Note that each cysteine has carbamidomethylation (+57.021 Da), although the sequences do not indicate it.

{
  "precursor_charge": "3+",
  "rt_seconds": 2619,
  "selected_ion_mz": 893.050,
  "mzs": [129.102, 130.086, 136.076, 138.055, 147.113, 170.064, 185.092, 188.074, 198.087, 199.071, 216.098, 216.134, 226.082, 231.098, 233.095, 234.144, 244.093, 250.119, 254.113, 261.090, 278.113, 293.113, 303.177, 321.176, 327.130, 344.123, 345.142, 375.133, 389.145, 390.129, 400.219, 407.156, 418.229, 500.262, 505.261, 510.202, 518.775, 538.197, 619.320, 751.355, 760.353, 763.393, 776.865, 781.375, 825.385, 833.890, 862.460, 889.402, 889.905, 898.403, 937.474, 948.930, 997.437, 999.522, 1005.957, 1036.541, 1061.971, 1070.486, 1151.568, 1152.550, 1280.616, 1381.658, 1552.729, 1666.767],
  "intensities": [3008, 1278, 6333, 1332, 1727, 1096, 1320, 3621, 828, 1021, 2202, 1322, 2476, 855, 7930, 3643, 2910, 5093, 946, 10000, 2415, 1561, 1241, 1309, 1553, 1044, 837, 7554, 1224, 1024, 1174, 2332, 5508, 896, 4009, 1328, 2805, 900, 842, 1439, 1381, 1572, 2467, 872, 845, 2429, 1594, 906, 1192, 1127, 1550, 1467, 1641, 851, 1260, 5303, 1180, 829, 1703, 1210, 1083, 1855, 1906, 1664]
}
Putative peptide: MENYENTENGNTEDVRFESPSSK
Confidence: 99%
Mods: none
Molecular formula: C109H165N31O46S
Monoisotopic mass: 2676.1246 Da
Bonds covered: 19 of 22
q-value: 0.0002
Protein match: Protein HflC (TDE_1333, Q73N23)
Species: Treponema denticola
Neutral mass: 2676.128 Da
Order not fixed by the main ion series: M1-E2, G10-N11, F17-E18
Peak annotations: y1 at 147.113; y2 at 234.144; y3 at 321.176; y4 at 418.229; y5 at 505.261; y7 at 781.375; y8 at 937.474; y9 at 1036.541; y9 2+ at 518.775; y10 at 1151.568; y11 at 1280.616; y12 at 1381.658; y14 at 1552.729; y14 2+ at 776.865; y15 at 1666.767; y15 2+ at 833.890; y16 2+ at 898.403; y17 2+ at 948.930; y18 2+ at 1005.957; b2 at 261.090; b3 at 375.133; b4 at 538.197; y1-H2O at 129.102; y1-NH3 at 130.086; y2-H2O at 216.134; y4-H2O at 400.219; y16-H2O 2+ at 889.402; y18-NH3 2+ at 997.437; a2 at 233.095; a4 at 510.202; int SP at 185.092; int NT-H2O at 198.087; int NT at 216.098; int EN-H2O at 226.082; int TE at 231.098; int EN at 244.093; int NY-CO at 250.119; int NY at 278.113; int YE at 293.113; int ENT-H2O at 327.130; int ENT at 345.142; int ENY-H2O at 389.145; int ENY at 407.156; imm Y at 136.076; y16-H2O 2+ isotope at 889.905

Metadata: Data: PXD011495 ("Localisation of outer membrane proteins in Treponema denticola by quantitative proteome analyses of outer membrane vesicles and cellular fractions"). Organism(s): Treponema denticola ATCC 35405. The sample was digested using trypsin. The mass spectrometer was Q Exactive.